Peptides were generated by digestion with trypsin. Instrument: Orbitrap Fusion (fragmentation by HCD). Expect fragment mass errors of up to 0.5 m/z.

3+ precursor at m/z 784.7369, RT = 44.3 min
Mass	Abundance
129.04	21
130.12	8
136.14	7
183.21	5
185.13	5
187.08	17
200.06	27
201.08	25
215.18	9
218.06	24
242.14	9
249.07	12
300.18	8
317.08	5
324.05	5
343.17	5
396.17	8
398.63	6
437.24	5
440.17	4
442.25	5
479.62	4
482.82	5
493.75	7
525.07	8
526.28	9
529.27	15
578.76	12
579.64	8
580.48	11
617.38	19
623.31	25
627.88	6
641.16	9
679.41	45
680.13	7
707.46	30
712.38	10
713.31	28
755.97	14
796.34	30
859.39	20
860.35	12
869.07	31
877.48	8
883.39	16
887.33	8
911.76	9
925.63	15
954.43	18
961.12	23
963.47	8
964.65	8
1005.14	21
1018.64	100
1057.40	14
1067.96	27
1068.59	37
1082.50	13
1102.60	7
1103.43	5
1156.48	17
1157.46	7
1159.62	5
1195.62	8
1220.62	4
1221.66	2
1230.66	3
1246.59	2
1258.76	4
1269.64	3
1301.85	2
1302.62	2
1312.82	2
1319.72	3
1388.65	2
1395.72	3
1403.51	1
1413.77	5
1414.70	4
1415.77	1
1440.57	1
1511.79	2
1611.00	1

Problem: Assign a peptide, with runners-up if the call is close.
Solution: [Gln->pyro-Glu]-QHFESKHPKTPLPPELADVQA [very strong, 99%]

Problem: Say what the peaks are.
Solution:
| m/z | ion |
|---|---|
| 218.06 | y(2) +QA |
| 317.08 | y(3) +V |
| 249.07 | b(2) +[Gln->pyro-Glu]-QH |
| 396.17 | b(3) +F |
| 525.07 | b(4) +E |
| 877.48 | b(7) +SKH |
| 1102.60 | b(9) +PK |
| 1413.77 | b(12) +TPL |
| 707.46 | b(12)++ |
| 755.97 | b(13)++ +P |
| 869.07 | b(15)++ +PE |
| 925.63 | b(16)++ +L |
| 961.12 | b(17)++ +A |
| 641.16 | b(17)+++ |
| 1018.64 | b(18)++ +D |
| 679.41 | b(18)+++ |
| 1067.96 | b(19)++ +V |
| 200.06 | y(2)-H2O |
| 300.18 | y(3)-NH3 |
| 859.39 | b(7)-H2O |
| 1395.72 | b(12)-H2O |
| 712.38 | a(6) or b(19)+++ |
| 860.35 | b(7)-H2O 13C |
| 1103.43 | b(9) 13C |
| 1414.70 | b(12) 13C |